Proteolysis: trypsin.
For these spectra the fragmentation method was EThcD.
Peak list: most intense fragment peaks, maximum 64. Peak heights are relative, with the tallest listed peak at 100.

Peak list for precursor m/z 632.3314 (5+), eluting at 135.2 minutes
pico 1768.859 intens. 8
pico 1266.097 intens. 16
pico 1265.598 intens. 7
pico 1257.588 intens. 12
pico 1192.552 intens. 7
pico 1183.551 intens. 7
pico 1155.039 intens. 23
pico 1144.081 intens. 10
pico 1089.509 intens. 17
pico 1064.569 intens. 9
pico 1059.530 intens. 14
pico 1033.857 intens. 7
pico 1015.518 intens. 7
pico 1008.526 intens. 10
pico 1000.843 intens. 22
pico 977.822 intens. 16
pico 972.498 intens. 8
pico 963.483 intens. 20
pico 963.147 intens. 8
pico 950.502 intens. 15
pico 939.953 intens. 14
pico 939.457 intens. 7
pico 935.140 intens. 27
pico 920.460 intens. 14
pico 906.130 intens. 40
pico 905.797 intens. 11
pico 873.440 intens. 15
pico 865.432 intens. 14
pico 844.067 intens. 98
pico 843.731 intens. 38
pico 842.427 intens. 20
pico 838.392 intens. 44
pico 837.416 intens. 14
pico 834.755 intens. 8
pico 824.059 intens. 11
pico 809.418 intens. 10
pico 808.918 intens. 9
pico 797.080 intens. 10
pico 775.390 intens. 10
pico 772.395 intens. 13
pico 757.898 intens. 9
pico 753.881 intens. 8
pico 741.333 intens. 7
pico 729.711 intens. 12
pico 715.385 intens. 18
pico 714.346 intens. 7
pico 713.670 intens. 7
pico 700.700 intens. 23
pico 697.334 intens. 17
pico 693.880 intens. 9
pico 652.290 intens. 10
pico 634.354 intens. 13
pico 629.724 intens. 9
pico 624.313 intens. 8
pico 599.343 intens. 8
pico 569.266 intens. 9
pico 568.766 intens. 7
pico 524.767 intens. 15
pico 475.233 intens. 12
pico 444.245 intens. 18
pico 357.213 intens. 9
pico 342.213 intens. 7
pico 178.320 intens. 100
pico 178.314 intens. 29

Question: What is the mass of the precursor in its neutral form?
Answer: 3156.621 Da, which is the difference m/z − 1.00728 multiplied by 5.

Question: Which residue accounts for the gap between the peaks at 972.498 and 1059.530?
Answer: The residue mass of serine (S) is 87.032, which matches the gap of 87.032.

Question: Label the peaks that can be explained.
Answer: c3 (357.213), c4 (444.245), z5 (634.354), z17^3+ (700.700), c14^2+ (715.385), z18^3+ (729.711), z20^3+ (772.395), y13^2+ (808.918), y13^2+ isotope (809.418), c23^3+ (842.427), z14^2+ (865.432), y14^2+ (873.440), z24^3+ (905.797), c25^3+ (920.460), c18^2+ (950.502), c26^3+ (963.147), c26^3+ isotope (963.483), c10 (972.498), z26^3+ (977.822), c27^3+ (1000.843), y27^3+ (1015.518), c11 (1059.530), c21^2+ (1144.081)

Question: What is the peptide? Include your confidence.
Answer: LPESTLEGAGSTLREVIENLC[Carbamidomethyl]THHPQLR
P(correct): 90%

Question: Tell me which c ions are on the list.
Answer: c3, c4, c10, c11, c14, c18, c21, c23, c25, c26 and c27.

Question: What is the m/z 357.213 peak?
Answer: m/z 357.213 is labelled c3, which refers to the first 3 residues (LPE), charge 1+.

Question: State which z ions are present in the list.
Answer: z5, z14, z17, z18, z20, z24 and z26.

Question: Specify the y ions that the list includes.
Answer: y13, y14 and y27.